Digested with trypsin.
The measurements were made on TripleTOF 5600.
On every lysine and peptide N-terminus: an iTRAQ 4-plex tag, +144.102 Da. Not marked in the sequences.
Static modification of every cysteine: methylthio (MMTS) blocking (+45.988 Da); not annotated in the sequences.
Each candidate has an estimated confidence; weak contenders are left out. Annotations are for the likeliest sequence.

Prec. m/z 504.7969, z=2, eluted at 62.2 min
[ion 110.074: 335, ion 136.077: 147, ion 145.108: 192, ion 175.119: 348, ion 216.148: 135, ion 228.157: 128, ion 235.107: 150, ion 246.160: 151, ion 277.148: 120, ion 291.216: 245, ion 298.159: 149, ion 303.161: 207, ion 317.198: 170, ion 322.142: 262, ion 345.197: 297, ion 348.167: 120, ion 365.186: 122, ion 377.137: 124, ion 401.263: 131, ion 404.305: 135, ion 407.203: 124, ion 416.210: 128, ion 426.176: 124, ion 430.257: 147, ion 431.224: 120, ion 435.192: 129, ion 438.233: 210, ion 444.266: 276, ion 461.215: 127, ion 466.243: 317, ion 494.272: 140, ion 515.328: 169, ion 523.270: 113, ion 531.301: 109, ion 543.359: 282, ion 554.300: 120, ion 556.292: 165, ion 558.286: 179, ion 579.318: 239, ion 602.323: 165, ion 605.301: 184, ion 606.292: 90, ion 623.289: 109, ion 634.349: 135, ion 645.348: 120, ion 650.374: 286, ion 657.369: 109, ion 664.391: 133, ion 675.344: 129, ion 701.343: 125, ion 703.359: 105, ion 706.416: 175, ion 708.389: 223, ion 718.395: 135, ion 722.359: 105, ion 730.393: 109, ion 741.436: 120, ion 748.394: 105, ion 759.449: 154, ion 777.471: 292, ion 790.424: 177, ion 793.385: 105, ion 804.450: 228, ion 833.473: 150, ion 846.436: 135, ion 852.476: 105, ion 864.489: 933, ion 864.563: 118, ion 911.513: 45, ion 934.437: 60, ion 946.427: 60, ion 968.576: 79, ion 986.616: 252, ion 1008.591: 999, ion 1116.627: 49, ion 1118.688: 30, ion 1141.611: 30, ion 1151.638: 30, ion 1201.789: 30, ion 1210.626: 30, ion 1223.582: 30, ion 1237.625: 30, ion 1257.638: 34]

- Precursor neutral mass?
  1007.579 Da, found by subtracting 1.00728 from the m/z and multiplying the difference by 2.

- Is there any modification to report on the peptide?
  No reportable modification.

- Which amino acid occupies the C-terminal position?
  R, arginine.

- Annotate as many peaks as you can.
  136.077 [Imm-Y], 145.108 [cleaved tag], 175.119 [y1], 246.160 [y2], 345.197 [y6-NH3^2], 466.243 [b3], 543.359 [y5], 579.318 [b4], 650.374 [b5], 706.416 [y6], 777.471 [y7], 1008.591 [precursor]

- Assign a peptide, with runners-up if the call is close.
  SAYLALAR [0.99]

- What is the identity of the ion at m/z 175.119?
  mz=175.119; ion=y1; description=the last residue (R), charge 1+